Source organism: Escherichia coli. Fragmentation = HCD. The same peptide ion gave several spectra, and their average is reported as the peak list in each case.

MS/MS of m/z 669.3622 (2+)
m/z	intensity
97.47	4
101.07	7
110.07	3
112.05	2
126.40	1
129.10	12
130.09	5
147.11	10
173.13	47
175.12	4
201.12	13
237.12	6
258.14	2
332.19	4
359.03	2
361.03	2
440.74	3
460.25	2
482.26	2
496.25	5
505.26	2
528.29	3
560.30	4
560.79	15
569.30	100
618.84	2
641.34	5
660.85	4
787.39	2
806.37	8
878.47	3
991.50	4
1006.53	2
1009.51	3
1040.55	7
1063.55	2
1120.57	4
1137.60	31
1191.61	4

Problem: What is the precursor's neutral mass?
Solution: Multiplying (m/z − 1.00728) by 2 gives a neutral mass of 1336.710 Da.

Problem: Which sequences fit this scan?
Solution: TVPPRPTEQGQK - 0.99

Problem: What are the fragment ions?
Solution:
147.11 → y1
332.19 → y3
460.25 → y4
787.39 → y7
1040.55 → y9
1137.60 → y10
569.30 → y10++
618.84 → y11++
201.12 → b2
878.47 → b8
1006.53 → b9
1063.55 → b10
1191.61 → b11
129.10 → y1-H2O
130.09 → y1-NH3
258.14 → y2-NH3
1120.57 → y10-NH3
560.30 → y10-H2O++
560.79 → y10-NH3++
173.13 → a2
660.85 → precursor-NH3++
101.07 → imm. Q

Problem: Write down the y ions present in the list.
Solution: y1, y3, y4, y7, y9, y10 and y11.

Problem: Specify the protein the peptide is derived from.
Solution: HTH-type transcriptional regulator ArgP (argP, P0A8S1), residues 54 to 65.

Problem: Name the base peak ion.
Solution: The ion y10++ gives the peak at m/z 569.30; it corresponds to the last 10 residues (PPRPTEQGQK), charge 2+.